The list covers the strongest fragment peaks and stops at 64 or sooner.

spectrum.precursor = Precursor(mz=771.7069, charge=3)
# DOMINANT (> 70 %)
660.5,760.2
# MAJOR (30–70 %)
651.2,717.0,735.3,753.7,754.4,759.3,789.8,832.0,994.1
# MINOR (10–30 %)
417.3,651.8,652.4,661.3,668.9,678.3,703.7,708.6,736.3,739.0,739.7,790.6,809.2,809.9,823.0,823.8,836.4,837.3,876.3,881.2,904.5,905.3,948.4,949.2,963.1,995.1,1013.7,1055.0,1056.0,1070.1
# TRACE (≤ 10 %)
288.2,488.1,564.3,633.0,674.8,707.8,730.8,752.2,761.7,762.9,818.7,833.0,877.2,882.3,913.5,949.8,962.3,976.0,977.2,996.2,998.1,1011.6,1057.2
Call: WSTLYTELPEADATGNFELR
Confidence in the match: very high, 99%
Close rivals: n/a
Mass error: +1.2 ppm | Explained intensity: 43% | Backbone bonds with an ion: 13 of 19 | Protein: 2-methyl-1,2-propanediol dehydrogenase (mpdB, A0A2P4RMC6) | Order not fixed by the main ion series: W1-L4, P9-D12
Identified fragments: 660.5 [y12²⁺]; 735.3 [y6]; 717.0 [y13²⁺]; 789.8 [b14²⁺]; 651.2 [b5]; 832.0 [y15²⁺]; 736.3 [y6+i]; 836.4 [y7]; 881.2 [b7]; 1070.1 [b19²⁺]; 678.3 [y5]; 949.2 [b17²⁺]; 837.3 [y7+i]; 1013.7 [b18²⁺]; 703.7 [b12²⁺]; 417.3 [y3]; 752.2 [b6]; 818.7 [b15²⁺]; 488.1 [b4]; 288.2 [y2]; 882.3 [b7+i]; 564.3 [y4]; 913.5 [y16²⁺]

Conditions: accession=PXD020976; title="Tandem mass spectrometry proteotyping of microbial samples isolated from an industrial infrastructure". The protease used was trypsin. Spectra were acquired on LTQ Orbitrap. Fragment masses are of low resolution, good to about 0.5 m/z.